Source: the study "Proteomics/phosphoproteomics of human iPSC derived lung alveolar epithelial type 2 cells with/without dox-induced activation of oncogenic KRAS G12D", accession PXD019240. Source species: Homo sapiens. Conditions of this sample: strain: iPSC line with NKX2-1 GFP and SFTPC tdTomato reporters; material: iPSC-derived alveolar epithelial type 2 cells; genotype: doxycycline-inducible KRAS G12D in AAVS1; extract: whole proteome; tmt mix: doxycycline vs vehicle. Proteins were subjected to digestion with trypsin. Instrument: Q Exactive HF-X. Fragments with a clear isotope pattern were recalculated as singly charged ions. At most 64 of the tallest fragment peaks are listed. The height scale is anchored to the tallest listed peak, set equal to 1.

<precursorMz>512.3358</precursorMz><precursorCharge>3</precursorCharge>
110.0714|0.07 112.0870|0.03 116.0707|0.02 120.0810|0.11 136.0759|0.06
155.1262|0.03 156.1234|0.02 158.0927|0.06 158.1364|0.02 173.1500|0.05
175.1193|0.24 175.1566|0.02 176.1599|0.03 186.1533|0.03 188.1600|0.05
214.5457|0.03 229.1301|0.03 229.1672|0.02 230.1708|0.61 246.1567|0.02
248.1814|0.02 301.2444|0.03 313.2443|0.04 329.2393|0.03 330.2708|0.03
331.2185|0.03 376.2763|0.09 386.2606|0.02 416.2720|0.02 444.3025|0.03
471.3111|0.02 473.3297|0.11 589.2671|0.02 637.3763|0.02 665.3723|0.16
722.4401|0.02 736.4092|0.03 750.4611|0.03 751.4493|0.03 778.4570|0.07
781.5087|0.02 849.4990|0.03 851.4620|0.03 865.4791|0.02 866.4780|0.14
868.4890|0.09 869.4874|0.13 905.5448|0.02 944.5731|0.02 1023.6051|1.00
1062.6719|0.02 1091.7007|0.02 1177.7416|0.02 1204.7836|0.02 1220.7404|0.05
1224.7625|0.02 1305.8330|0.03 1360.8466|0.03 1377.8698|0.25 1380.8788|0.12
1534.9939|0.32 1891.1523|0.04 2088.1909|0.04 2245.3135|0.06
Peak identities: immonium F (120.0810) | whole tag (230.1708) | b1 (331.2185) | y1 (376.2763) | b2 (444.3025) | y2 (473.3297) | b5 (1062.6719) | y5 (1091.7007) | y6 (1204.7836) | parent (1534.9939)
Sequence: [TMT6plex]-TLFNK[TMT6plex]PK[TMT6plex] [tentative]
Measured neutral mass: 1533.986 Da